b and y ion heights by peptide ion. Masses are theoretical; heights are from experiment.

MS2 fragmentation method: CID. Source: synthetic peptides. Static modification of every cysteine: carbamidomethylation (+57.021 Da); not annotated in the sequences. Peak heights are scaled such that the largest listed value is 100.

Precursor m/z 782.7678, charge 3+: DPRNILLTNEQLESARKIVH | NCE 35
242.1192 (rel. int. 1.6) = b4²⁺
255.1452 (rel. int. 11.7) = y2
355.2032 (rel. int. 3.6) = b6²⁺
362.2348 (rel. int. 2.4) = y6²⁺
368.2292 (rel. int. 9.7) = y3
369.1881 (rel. int. 4.9) = b3
405.7509 (rel. int. 12.8) = y7²⁺
462.2691 (rel. int. 4.1) = b8²⁺
470.2722 (rel. int. 6.9) = y8²⁺
483.2310 (rel. int. 4.3) = b4
496.3242 (rel. int. 8.3) = y4
519.2905 (rel. int. 4.1) = b9²⁺
596.3151 (rel. int. 13.2) = b5
647.8411 (rel. int. 15.6) = b11²⁺
652.4253 (rel. int. 20.9) = y5
655.3647 (rel. int. 24.0) = y11²⁺
704.3832 (rel. int. 24.0) = b12²⁺
709.3992 (rel. int. 26.5) = b6
712.3862 (rel. int. 39.1) = y12²⁺
723.4624 (rel. int. 13.0) = y6
762.9101 (rel. int. 87.7) = y13²⁺
768.9045 (rel. int. 28.7) = b13²⁺
810.4944 (rel. int. 17.0) = y7
812.4205 (rel. int. 9.1) = b14²⁺
819.4521 (rel. int. 9.9) = y14²⁺
822.4832 (rel. int. 8.7) = b7
875.9941 (rel. int. 13.9) = y15²⁺
923.5309 (rel. int. 18.1) = b8
925.9896 (rel. int. 16.3) = b16²⁺
932.5362 (rel. int. 43.6) = y16²⁺
939.5370 (rel. int. 25.2) = y8
989.5576 (rel. int. 100.0) = y17²⁺
990.0370 (rel. int. 55.8) = b17²⁺
1037.5739 (rel. int. 11.8) = b9
1046.5791 (rel. int. 24.2) = b18²⁺
1052.6211 (rel. int. 15.5) = y9
1067.6082 (rel. int. 6.5) = y18²⁺
1096.1133 (rel. int. 87.7) = b19²⁺
1166.6165 (rel. int. 3.8) = b10
1180.6797 (rel. int. 5.8) = y10
1294.6750 (rel. int. 3.7) = b11
1309.7223 (rel. int. 2.0) = y11
1407.7590 (rel. int. 0.3) = b12
1423.7653 (rel. int. 1.8) = y12
1536.8016 (rel. int. 0.8) = b13

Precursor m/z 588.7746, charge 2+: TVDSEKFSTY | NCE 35
182.0812 (rel. int. 7.2) = y1
201.1234 (rel. int. 18.4) = b2
283.1288 (rel. int. 9.9) = y2
316.1503 (rel. int. 7.2) = b3
323.1658 (rel. int. 0.1) = y5²⁺
370.1609 (rel. int. 1.8) = y3
387.6871 (rel. int. 0.1) = y6²⁺
403.1823 (rel. int. 3.3) = b4
404.1978 (rel. int. 0.2) = b7²⁺
431.2031 (rel. int. 0.3) = y7²⁺
447.7138 (rel. int. 1.2) = b8²⁺
488.7166 (rel. int. 2.2) = y8²⁺
498.2376 (rel. int. 6.3) = b9²⁺
517.2293 (rel. int. 2.9) = y4
532.2249 (rel. int. 6.5) = b5
538.2507 (rel. int. 2.2) = y9²⁺
645.3243 (rel. int. 11.0) = y5
660.3199 (rel. int. 3.5) = b6
774.3668 (rel. int. 6.3) = y6
807.3883 (rel. int. 7.8) = b7
861.3989 (rel. int. 13.7) = y7
894.4203 (rel. int. 15.9) = b8
976.4258 (rel. int. 100.0) = y8
995.4680 (rel. int. 21.6) = b9
1075.4943 (rel. int. 0.5) = y9

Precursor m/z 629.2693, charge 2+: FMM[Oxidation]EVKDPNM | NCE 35
264.1013 (rel. int. 11.4) = y2
279.1162 (rel. int. 17.4) = b2
352.1758 (rel. int. 1.9) = y6²⁺
361.1540 (rel. int. 49.6) = y3
426.1516 (rel. int. 24.8) = b3
449.1959 (rel. int. 3.4) = b7²⁺
476.1810 (rel. int. 23.1) = y4
490.2148 (rel. int. 94.4) = y8²⁺
497.7223 (rel. int. 17.5) = b8²⁺
554.7437 (rel. int. 65.3) = b9²⁺
555.1942 (rel. int. 94.9) = b4
555.7350 (rel. int. 48.6) = y9²⁺
604.2759 (rel. int. 100.0) = y5
654.2626 (rel. int. 56.7) = b5
703.3444 (rel. int. 42.4) = y6
782.3575 (rel. int. 10.1) = b6
832.3869 (rel. int. 53.0) = y7
897.3845 (rel. int. 59.7) = b7
979.4223 (rel. int. 47.5) = y8
994.4373 (rel. int. 23.5) = b8
1108.4802 (rel. int. 15.3) = b9
1110.4628 (rel. int. 5.6) = y9